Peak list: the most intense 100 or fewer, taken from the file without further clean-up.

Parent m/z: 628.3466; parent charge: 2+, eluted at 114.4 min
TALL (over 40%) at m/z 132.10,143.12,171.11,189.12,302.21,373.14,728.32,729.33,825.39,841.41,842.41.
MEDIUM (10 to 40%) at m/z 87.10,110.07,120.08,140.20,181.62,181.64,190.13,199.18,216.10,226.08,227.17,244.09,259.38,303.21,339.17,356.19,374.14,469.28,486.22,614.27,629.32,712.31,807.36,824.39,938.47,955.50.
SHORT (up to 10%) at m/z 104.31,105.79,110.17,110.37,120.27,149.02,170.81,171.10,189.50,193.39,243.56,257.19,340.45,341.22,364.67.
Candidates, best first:
  NEEIQNLILGL (prob. 99%)
Chemical formula: C55H94N14O19; Precursor mass error: -2.6 ppm; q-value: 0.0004; Measured neutral mass: 1254.679 Da; Specificity: one end was not made by the enzyme
Assigned peaks:
y1: 132.10
y2-H2O: 171.11
y2: 189.12
y2 M+1: 190.13
int. LI-CO: 199.18
a2: 216.10
b2-H2O: 226.08
int. LI: 227.17
b2: 244.09
y3: 302.21
y3 M+1: 303.21
int. NLI: 341.22
int. IQN: 356.19
b3: 373.14
b3 M+1: 374.14
int. IQNL: 469.28
b4: 486.22
b5: 614.27
b6: 728.32
b7-NH3: 824.39
b7: 841.41

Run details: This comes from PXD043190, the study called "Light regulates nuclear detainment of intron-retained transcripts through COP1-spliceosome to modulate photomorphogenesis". In terms of species, the sample is from Arabidopsis thaliana. The sample: genotype: DCS2 overexpression (YFP tag); treatment: immunoprecipitation bait DCS2 (YFP tag). The peptides result from digestion with trypsin. Acquisition: HCD on Orbitrap Fusion.